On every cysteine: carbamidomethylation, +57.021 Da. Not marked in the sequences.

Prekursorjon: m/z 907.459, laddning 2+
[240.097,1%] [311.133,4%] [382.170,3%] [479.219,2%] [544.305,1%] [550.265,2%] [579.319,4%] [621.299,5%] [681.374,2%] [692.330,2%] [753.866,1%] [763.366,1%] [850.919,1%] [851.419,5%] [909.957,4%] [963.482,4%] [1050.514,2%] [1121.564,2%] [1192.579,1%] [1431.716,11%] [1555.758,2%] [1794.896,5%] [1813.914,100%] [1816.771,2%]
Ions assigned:
b5: 544.31
y4: 579.32
b6: 681.37
y14²⁺: 850.92
parent: 1813.91
Ranked matches:
1) IPVYAHNIPDDQIYR	0.65
Measured neutral mass: 1812.903 Da

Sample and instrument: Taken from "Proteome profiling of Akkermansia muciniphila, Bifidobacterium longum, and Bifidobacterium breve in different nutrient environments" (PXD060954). Species of origin: Akkermansia muciniphila ATCC BAA-835. Recorded for this sample: strain: ATCC BAA-835; treatment: monoculture; medium: BHI base medium; material: cell pellet; time: 24 h. Digestion of the proteins employed trypsin. Data were collected on timsTOF Pro.